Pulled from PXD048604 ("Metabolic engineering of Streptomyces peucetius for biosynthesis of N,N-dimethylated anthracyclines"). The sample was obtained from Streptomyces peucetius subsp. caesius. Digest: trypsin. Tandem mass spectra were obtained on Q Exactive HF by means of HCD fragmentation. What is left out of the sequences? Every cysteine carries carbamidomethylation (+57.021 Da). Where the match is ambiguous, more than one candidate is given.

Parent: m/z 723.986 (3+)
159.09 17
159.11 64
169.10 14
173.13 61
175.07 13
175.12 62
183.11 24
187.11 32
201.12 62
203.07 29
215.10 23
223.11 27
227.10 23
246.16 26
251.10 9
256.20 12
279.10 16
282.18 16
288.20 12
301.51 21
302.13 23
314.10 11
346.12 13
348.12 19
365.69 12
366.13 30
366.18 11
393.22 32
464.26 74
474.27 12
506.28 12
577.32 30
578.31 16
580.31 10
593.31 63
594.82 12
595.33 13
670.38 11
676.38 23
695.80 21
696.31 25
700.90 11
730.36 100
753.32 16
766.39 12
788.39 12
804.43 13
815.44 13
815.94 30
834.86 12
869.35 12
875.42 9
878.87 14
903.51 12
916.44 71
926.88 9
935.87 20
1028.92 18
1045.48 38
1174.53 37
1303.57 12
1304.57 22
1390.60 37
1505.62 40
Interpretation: ISVDSYDSEEEWHEAFAR
Reliability: very high
Modified residues: none
Observed mass: 2168.936 Da
Stretches of unproven order: D4-S5
Annotation: 159.09 imm(W), 159.11 internal-SV-CO, 169.10 internal-SV-H2O, 173.13 a2, 175.07 internal-DS-CO, 175.12 y1, 183.11 b2-H2O, 187.11 internal-SV, 201.12 b2, 203.07 internal-DS, 215.10 internal-VD, 223.11 internal-SY-CO, 246.16 y2, 251.10 internal-SY, 279.10 internal-YD, 282.18 b3-H2O, 302.13 internal-SVD, 346.12 internal-SEE, 348.12 internal-DSY-H2O, 365.69 y6^2, 366.13 internal-DSY, 393.22 y3, 464.26 y4, 593.31 y5, 695.80 y11^2, 696.31 y11^2 M+1, 730.36 y6, 753.32 y12^2, 834.86 y13^2, 869.35 y14-H2O^2, 916.44 y7, 926.88 y15-H2O^2, 935.87 y15^2, 1028.92 y17^2, 1045.48 y8, 1174.53 y9, 1303.57 y10, 1390.60 y11, 1505.62 y12